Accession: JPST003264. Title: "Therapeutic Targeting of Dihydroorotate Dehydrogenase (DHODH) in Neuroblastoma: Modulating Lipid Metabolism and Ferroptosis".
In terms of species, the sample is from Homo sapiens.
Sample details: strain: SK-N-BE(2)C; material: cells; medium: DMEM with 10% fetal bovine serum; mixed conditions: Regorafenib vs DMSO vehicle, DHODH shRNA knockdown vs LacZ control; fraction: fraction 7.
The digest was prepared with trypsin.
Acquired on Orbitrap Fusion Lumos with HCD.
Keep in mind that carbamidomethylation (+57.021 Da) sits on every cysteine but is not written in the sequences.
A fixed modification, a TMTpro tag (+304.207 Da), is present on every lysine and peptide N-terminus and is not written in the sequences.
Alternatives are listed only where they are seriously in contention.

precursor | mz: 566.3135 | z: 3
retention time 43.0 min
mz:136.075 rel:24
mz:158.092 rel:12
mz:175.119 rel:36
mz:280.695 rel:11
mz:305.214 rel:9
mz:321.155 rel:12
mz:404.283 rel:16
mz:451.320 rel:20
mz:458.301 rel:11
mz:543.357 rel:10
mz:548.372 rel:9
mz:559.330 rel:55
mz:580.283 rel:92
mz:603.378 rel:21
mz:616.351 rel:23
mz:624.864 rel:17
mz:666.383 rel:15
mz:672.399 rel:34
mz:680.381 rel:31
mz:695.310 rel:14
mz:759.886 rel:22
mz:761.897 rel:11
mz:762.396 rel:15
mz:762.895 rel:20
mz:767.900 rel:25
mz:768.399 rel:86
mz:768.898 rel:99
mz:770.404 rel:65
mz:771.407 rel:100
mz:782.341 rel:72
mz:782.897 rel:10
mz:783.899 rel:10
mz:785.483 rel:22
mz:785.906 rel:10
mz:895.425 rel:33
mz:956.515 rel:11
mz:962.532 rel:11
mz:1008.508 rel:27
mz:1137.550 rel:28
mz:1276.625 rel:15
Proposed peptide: VRELISDNQYR (0.99)
PTMs: only the fixed ones
Monoisotopic mass: 1695.9229 Da
Backbone bonds with an ion: 10 of 10
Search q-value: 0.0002
Observed mass: 1695.919 Da
Residues the ladder does not order: none
Peaks accounted for: 175.119 y1; 580.283 y4; 695.310 y5; 782.341 y6; 895.425 y7; 1008.508 y8; 1137.550 y9; 404.283 b1; 280.695 b2 2+; 458.301 b5 2+; 559.330 b7 2+; 616.351 b8 2+; 680.381 b9 2+; 158.092 y1-NH3; 321.155 y2-NH3; 1276.625 y10-NH3; 543.357 b2-NH3; 672.399 b3-NH3; 785.483 b4-NH3; 136.075 imm Y; 305.214 intact tag